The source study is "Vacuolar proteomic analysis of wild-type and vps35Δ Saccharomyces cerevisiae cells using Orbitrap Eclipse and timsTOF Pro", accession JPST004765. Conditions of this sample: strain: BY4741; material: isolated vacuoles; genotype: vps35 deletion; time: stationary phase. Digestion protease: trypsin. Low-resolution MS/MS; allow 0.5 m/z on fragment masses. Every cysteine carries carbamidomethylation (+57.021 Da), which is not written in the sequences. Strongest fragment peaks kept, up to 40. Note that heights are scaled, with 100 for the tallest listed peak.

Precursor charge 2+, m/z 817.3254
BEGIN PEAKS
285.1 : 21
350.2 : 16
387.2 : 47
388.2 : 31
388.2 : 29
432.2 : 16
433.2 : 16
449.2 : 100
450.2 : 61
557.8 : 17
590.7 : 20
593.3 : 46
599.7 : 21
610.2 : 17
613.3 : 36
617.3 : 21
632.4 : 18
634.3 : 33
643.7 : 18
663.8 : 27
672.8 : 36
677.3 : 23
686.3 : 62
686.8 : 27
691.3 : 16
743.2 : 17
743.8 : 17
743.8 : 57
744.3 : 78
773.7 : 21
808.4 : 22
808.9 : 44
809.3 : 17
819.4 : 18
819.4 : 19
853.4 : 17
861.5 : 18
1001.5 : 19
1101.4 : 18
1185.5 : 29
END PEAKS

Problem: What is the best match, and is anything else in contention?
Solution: EKEPEEEENAWDE
Chance of being right: 0.99

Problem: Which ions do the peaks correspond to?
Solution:
ion	m/z
b(3)+	387.2
y(3)-NH3+	432.2
y(3)+	449.2
b(9)++	557.8
b(10)++	593.3
b(5)+	613.3
y(5)-NH3+	617.3
y(5)+	634.3
b(11)++	686.3
b(12)++ or y(12)-H2O++	743.8
prec-H2O++	808.4
b(7)-H2O+	853.4
b(10)+	1185.5

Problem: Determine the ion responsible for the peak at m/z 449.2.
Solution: The identity of the m/z 449.2 peak is y(3)+: the last 3 residues (WDE), charge 1+.

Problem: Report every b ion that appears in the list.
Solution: b3, b5, b9, b10 and b11.